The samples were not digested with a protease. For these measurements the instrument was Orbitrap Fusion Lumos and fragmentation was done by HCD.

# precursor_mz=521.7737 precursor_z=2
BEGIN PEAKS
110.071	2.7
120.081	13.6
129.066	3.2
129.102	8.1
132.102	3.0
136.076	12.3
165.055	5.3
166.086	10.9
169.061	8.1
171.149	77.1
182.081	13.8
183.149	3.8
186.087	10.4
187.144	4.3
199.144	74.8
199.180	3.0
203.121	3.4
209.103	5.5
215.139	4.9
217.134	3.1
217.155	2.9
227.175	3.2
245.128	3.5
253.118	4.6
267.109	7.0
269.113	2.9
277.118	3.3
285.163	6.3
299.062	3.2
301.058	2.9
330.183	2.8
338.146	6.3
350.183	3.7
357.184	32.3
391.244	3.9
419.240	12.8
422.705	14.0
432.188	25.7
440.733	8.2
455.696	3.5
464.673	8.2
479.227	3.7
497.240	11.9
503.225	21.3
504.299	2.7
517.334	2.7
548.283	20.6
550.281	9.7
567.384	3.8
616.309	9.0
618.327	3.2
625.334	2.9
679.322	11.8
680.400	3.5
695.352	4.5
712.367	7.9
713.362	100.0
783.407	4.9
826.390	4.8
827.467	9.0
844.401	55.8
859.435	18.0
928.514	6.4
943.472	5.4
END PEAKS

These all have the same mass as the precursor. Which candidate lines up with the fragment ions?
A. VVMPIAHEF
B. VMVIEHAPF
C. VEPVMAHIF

VVMPIAHEF, listed as A.

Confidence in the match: 99%
Interpreted peaks: 110.071 = imm. H | 120.081 = imm. F | 166.086 = y1 | 171.149 = a2 | 199.144 = b2 | 209.103 = internal AH | 267.109 = internal HE | 277.118 = y2-H2O | 330.183 = b3 | 338.146 = internal AHE | 357.184 = y6++ | 419.240 = internal PIAH | 422.705 = y7++ | 432.188 = y3 | 503.225 = y4 | 616.309 = y5 | 695.352 = y6-H2O | 713.362 = y6 | 826.390 = y7-H2O | 844.401 = y7 | 943.472 = y8
Another precursor seems to contribute: GQFSKPFSF, 2+, precursor 522.76. Ions: 186.087 = b2 | 253.118 = y2 | 497.240 = y4 | 548.283 = b5 | 625.334 = y5 | 712.367 = y6 | 859.435 = y7